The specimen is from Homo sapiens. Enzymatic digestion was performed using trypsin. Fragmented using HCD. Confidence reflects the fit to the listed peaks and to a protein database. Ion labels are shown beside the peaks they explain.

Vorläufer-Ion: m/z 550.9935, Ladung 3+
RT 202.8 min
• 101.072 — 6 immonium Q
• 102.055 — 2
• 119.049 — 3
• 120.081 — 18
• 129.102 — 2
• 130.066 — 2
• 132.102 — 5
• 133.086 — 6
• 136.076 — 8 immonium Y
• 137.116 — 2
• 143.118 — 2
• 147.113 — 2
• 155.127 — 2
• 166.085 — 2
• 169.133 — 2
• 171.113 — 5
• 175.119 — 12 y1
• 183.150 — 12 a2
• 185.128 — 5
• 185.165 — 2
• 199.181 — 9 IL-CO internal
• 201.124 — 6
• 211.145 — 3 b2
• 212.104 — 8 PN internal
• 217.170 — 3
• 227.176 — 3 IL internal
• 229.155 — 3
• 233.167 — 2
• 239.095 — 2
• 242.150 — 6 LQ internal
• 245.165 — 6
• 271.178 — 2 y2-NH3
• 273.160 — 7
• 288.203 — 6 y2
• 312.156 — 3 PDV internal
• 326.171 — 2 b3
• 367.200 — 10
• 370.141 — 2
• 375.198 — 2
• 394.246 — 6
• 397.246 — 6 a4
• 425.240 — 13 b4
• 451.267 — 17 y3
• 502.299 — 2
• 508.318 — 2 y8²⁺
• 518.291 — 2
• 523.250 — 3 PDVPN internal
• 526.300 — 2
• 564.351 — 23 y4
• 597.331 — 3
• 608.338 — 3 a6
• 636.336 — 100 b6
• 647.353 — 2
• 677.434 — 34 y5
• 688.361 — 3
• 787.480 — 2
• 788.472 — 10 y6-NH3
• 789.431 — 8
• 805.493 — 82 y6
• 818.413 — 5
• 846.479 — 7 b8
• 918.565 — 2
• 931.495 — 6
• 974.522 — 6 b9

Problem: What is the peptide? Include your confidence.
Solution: LPDVPNPLQILYIR
Match confidence: very high, 99%

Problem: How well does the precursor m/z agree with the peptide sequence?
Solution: The computed m/z is 550.9908; the error is therefore +5.0 ppm.

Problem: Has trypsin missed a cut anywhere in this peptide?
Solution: None.

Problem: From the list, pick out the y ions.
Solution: y1, y2, y3, y4, y5, y6 and y8.

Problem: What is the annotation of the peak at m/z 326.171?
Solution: The ion b3 accounts for m/z 326.171: the first 3 residues (LPD), charge 1+.